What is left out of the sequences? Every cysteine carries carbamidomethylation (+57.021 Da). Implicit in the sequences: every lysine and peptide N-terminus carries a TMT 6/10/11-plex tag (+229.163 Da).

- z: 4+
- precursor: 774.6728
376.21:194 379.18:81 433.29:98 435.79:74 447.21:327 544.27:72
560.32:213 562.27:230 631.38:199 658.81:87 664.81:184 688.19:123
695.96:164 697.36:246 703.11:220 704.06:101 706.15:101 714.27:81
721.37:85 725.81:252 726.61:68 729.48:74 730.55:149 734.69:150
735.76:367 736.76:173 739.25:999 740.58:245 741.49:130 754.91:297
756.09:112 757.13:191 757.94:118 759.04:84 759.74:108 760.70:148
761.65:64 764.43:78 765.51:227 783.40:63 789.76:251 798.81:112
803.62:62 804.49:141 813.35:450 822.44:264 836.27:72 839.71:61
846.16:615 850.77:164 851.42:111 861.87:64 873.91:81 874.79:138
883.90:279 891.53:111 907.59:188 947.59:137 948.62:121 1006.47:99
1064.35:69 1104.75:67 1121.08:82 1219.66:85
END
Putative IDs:
#1 KTS(+79.97)LFEEDKEDDLFAIAK: 0.80
#2 KT(+79.97)SLFEEDKEDDLFAIAK: 0.20
Localization is not certain.
Protein: WASH complex subunit 2C (WASHC2C, Q9Y4E1) | Residues: 661-678
Interpreted peaks (top candidate): 376.21 y1, 379.18 b3-H3PO4 2+, 435.79 b4-H3PO4 2+, 447.21 y2, 560.32 y3, 631.38 y4, 695.96 b8-H3PO4 2+, 735.76 b12 3+, 803.62 y16 3+, 804.49 y10 2+, 813.35 b15-H3PO4 3+, 846.16 b15 3+, 861.87 y11 2+, 891.53 y6, 1006.47 y7, 1064.35 y14 2+, 1121.08 y15 2+, 1219.66 b15-H3PO4 2+

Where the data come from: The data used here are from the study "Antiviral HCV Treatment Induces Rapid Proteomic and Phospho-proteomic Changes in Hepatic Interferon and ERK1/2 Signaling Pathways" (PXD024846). Taxon: Homo sapiens. Sample conditions: material: liver biopsy; clinical group: chronic hepatitis C virus infection; treatment: before and after direct-acting antiviral therapy mixed in TMT plex. Spectra from Orbitrap Fusion. Fragment m/z values are accurate only to about 0.5.